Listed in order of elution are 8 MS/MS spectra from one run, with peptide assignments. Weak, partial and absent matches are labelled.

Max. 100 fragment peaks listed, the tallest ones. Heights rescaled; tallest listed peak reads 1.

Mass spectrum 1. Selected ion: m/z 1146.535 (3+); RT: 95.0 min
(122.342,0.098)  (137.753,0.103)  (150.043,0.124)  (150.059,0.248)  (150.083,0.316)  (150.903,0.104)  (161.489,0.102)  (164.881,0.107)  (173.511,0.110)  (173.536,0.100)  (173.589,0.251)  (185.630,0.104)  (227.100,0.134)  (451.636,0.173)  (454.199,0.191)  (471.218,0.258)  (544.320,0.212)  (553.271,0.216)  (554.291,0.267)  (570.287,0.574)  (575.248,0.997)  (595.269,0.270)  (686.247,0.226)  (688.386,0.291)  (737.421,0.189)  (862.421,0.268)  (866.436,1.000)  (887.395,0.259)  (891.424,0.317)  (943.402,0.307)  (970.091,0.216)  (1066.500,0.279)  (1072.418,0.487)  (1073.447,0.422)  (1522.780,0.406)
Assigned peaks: -
Call: unidentified
Precursor neutral mass: 3436.583 Da

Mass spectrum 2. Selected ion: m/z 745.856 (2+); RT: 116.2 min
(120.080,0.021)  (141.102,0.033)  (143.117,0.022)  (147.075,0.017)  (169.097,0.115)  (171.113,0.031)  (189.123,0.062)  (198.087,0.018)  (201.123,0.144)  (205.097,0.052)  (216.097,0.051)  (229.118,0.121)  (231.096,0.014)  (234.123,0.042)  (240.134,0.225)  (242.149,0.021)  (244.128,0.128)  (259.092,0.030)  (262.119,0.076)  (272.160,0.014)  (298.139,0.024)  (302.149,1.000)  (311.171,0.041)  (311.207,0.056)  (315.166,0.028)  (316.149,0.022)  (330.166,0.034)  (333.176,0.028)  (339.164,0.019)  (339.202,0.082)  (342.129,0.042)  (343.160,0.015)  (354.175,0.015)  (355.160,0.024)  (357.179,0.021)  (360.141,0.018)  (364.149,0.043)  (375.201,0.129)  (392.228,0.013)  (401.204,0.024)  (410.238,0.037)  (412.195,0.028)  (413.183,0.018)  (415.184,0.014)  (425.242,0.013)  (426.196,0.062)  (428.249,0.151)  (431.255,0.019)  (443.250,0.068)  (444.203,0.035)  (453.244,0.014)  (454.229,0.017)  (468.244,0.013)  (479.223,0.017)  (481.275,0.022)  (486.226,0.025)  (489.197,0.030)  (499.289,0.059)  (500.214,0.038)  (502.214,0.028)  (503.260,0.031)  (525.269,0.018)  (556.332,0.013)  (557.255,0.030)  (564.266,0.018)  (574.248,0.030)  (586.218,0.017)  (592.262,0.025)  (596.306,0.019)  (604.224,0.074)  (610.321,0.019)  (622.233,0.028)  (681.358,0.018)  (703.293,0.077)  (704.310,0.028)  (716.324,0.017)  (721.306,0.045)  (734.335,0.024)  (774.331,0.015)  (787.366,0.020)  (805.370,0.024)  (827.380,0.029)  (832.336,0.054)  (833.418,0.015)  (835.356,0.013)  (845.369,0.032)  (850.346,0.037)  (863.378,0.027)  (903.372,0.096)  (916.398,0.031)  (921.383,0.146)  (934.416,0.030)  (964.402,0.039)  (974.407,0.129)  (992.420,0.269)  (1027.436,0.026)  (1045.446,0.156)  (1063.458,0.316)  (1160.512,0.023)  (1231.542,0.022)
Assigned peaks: -
Call: not identified
Precursor neutral mass: 1489.697 Da

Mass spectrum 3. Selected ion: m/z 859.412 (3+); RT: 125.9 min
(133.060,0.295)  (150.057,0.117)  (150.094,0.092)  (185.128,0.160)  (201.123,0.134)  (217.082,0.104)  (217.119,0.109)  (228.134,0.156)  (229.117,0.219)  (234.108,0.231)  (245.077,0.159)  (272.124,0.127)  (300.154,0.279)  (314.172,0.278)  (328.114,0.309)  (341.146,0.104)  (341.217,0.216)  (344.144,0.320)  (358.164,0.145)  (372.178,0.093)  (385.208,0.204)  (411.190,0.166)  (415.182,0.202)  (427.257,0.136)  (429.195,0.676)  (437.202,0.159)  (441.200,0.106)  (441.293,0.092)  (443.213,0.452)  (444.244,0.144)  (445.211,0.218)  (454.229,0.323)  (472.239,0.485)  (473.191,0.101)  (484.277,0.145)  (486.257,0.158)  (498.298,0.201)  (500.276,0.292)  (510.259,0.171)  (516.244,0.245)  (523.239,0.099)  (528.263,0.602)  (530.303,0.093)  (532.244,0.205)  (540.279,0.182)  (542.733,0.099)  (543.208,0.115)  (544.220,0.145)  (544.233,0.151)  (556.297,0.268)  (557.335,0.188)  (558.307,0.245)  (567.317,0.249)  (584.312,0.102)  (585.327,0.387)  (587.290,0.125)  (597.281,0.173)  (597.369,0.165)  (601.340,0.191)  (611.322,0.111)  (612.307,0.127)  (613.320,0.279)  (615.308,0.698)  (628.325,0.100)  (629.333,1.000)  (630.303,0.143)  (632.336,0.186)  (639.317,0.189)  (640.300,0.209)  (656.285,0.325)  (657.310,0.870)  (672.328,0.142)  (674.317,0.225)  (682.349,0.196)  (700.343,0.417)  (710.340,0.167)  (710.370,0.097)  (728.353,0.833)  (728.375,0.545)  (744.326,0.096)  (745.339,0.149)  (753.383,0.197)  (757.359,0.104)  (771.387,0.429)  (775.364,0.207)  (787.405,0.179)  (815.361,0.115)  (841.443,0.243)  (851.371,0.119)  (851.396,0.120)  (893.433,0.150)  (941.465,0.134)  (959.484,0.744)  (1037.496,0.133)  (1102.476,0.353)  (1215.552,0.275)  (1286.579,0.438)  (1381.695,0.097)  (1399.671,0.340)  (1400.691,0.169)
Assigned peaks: -
Call: unassigned
Precursor neutral mass: 2575.214 Da

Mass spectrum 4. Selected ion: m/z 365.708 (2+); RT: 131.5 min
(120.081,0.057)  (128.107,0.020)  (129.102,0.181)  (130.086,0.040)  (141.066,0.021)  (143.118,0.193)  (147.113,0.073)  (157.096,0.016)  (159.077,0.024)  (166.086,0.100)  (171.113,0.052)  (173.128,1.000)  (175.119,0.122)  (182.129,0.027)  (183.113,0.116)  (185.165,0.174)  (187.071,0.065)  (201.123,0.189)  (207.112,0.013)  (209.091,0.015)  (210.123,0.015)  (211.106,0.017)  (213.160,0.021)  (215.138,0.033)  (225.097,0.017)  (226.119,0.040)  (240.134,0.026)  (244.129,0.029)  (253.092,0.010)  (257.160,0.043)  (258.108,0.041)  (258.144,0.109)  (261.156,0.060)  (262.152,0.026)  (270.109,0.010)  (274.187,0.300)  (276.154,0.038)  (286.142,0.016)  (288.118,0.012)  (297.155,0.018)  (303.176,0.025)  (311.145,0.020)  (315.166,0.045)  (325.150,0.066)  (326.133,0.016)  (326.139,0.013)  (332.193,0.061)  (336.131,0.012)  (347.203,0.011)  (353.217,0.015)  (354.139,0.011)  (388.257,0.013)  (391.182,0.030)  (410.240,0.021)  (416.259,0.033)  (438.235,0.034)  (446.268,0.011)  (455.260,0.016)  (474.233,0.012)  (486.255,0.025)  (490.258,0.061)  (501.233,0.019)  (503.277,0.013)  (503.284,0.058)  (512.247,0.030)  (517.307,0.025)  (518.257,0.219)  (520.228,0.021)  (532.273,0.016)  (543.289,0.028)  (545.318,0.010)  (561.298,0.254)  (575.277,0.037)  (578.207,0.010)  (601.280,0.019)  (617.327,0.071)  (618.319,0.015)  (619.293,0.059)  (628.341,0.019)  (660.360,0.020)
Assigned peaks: y5 (518.257), y1-18 (129.102), a2 (185.165), y1 (147.113), y6 (617.327), y3 (332.193), y2 (261.156), y3-17 (315.166), y1-17 (130.086), y2-17 (244.129), b2 (213.160), y5-17 (501.233)
Call: LVGEANK
P(correct): 0.80
Could also be: nothing close
Precursor neutral mass: 729.401 Da

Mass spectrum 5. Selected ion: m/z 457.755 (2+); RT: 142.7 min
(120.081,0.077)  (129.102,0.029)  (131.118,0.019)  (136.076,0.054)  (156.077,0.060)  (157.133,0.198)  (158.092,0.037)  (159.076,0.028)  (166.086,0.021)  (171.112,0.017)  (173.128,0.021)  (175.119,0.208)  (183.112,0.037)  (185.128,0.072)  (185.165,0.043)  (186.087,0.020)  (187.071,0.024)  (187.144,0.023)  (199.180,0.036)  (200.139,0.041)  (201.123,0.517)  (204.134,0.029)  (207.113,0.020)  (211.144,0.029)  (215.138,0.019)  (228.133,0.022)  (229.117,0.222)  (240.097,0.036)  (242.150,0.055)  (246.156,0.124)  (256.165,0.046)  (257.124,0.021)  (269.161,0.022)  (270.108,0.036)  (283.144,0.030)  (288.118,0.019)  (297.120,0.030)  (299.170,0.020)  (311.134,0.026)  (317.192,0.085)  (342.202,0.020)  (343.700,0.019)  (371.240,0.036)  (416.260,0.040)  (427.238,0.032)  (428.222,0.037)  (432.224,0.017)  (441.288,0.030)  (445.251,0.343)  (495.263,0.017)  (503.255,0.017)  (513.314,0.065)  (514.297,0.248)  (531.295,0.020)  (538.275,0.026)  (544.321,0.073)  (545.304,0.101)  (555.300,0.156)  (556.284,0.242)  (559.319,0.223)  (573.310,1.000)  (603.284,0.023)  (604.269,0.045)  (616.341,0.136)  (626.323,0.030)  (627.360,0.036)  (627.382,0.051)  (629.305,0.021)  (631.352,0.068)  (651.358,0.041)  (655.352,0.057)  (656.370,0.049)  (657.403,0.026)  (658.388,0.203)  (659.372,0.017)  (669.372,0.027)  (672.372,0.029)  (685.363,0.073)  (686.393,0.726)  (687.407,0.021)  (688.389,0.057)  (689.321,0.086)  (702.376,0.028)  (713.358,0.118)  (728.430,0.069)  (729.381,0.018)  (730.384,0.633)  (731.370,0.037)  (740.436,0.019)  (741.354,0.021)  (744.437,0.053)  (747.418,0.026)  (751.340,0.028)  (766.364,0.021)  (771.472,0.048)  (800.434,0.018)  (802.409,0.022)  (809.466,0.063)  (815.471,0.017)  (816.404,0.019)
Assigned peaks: y5 (573.310), y6 (686.393), a2 (201.123), y4 (445.251), y5-17 (556.284), b2 (229.117), y1 (175.119), y2 (246.156), y3 (317.192), internal IQ (242.150), y1-17 (158.092), y4-17 (428.222), y4-18 (427.238), y6-17 (669.372), internal QQ (257.124), b3 (342.202), y6^2 (343.700)
Call: DLIQQAAR
P(correct): 0.95
Could also be: nothing close
PTMs: none
Calculated mass: 913.4981 Da
Bond coverage: 6 of 7
Precursor neutral mass: 913.495 Da

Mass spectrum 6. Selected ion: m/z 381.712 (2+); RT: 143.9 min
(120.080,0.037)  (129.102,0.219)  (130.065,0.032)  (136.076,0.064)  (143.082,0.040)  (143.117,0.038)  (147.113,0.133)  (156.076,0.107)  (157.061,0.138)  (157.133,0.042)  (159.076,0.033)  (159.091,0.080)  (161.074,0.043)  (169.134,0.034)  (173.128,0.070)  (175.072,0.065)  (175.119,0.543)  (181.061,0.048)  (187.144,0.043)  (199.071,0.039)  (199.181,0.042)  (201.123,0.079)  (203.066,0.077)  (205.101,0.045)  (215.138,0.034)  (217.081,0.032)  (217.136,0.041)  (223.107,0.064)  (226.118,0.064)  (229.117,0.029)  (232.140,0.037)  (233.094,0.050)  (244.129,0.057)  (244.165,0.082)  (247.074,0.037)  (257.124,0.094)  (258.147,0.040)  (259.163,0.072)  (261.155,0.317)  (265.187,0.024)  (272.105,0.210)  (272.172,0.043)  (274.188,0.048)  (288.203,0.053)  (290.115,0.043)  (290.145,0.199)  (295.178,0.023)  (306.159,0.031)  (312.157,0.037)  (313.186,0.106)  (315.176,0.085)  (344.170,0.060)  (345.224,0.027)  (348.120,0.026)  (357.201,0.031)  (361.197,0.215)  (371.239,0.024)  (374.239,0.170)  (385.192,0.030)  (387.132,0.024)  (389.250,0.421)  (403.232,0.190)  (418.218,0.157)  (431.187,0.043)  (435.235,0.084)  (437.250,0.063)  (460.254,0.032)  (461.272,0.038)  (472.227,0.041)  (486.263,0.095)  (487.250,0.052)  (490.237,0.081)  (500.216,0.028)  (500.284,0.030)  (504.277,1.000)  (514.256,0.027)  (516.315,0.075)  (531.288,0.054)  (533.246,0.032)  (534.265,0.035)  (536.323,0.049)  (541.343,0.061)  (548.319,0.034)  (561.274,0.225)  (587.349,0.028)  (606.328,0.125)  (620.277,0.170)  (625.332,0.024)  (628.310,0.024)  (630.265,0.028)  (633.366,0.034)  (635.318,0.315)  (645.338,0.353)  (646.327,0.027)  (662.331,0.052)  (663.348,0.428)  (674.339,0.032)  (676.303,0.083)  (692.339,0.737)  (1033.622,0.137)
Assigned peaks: y6 (663.348), y6-18 (645.338), y2 (261.155), a2 (129.102), y3 (374.239), y1 (147.113), y5 (606.328), y2-17 (244.129), b3 (258.147), y6-17 (646.327)
Call: VGTMLNK
P(correct): 0.90
Could also be: nothing close
PTMs: none
Calculated mass: 761.4106 Da
Bond coverage: 6 of 6
Precursor neutral mass: 761.409 Da

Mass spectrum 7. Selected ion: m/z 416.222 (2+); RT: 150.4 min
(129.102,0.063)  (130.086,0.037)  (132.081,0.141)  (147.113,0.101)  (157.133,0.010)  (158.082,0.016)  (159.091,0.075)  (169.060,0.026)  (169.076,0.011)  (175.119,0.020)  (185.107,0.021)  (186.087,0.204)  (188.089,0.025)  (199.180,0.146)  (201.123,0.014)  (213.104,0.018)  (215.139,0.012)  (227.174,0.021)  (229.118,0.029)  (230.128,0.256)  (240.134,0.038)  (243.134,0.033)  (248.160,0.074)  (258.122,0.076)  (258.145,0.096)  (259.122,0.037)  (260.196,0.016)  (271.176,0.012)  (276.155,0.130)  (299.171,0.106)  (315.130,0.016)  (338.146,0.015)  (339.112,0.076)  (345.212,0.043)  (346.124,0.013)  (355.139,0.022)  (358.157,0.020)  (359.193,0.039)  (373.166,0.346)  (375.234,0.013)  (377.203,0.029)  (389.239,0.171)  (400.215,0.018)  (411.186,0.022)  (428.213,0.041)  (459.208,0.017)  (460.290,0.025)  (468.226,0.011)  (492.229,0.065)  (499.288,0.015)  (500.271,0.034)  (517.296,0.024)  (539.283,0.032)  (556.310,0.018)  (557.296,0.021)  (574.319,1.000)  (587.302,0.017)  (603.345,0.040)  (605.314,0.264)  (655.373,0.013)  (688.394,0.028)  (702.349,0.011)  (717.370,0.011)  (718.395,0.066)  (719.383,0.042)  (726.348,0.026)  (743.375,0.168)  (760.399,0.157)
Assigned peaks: y5 (574.319), a2 (230.128), internal GQ (186.087), y3 (389.239), y6-17 (743.375), y6 (760.399), y2 (276.155), internal GQI (299.171), y1 (147.113), y2-18 (258.145), b2 (258.122), immonium W (159.091), y1-18 (129.102), internal GQIE (428.213), y1-17 (130.086), y4-17 (500.271), internal IE (243.134), y4 (517.296), y5-17 (557.296), y5-18 (556.310), y4-18 (499.288), internal IE-28 (215.139)
Call: AWGQIEK
P(correct): 0.98
Could also be: nothing close
PTMs: none
Calculated mass: 830.4287 Da
Bond coverage: 6 of 6
Precursor neutral mass: 830.429 Da

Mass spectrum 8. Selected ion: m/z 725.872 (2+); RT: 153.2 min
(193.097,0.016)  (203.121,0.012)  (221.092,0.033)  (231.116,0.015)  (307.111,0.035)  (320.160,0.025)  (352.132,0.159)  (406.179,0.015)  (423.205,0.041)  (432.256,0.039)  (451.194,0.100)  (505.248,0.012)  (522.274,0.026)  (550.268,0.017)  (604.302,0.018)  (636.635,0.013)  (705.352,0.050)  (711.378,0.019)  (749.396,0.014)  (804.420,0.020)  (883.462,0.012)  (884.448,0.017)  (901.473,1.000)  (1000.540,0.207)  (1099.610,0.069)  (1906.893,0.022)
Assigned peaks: y9 (901.473), y10 (1000.540), b3 (352.132), y11 (1099.610), y7 (705.352), y4 (432.256), b2 (221.092), a5 (522.274), y8 (804.420), y6 (604.302), b5 (550.268), y9-17 (884.448), a2 (193.097), internal MV (231.116), internal MV-28 (203.121), y9-18 (883.462)
Call: GYMVVPVTGDSVAR
P(correct): 0.99
Could also be: nothing close
PTMs: none
Calculated mass: 1449.7286 Da
Bond coverage: 8 of 13
Precursor neutral mass: 1449.729 Da

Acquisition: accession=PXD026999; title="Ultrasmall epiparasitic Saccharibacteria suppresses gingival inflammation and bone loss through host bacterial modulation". Sample origin: Schaalia odontolytica. Cells grown 24 h in BHI; SDS boiling, freeze-thaw and washes to purify cell walls; mutanolysin release of cell wall proteins; FASP trypsin digestion; C18 cleanup; nanoLC-MS/MS on Orbitrap Fusion. Conditions of this sample: material: cell wall; medium: brain heart infusion (BHI) broth; time: 24 h growth; extract: mutanolysin-released cell wall proteins. Proteolysis was carried out with trypsin. The measurements were made on Orbitrap Fusion.